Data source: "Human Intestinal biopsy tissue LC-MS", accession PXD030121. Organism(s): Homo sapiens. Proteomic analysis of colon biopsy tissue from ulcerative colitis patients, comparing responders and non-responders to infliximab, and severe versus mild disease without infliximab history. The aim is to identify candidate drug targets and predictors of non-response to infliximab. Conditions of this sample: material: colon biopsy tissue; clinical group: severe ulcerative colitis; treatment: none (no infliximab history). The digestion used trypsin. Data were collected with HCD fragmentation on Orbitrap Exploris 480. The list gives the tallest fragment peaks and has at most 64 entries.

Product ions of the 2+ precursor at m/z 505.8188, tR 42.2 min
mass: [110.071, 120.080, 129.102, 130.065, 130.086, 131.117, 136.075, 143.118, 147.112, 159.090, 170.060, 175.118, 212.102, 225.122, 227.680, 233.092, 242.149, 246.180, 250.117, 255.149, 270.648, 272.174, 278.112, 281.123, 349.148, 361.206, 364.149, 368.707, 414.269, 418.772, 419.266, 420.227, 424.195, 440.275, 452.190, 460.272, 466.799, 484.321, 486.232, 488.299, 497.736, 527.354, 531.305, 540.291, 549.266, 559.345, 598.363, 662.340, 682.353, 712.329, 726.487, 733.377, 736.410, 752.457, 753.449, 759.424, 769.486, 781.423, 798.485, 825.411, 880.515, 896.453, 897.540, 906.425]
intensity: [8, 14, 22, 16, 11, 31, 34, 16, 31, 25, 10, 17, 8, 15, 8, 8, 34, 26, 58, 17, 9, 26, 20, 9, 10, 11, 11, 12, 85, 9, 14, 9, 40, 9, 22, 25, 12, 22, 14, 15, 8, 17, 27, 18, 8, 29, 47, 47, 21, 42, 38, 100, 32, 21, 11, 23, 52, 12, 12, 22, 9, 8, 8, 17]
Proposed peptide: IQAK[+43.0058]IPGLK
Match probability: 0.90
Competing matches: none found
Calculated mass: 1009.6284 Da | Intensity explained: 21% | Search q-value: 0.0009 | Measured neutral mass: 1009.623 Da | Order not fixed by the main ion series: A3-K4, P6-L8
Fragment assignments: y1-H2O at 129.102, y1-NH3 at 130.086, y1 at 147.112, b2-NH3 at 225.122, b2 at 242.149, y4 at 414.269, y5 at 527.354, y7-NH3 at 752.457, y7 at 769.486, y8-NH3 at 880.515, y8 at 897.540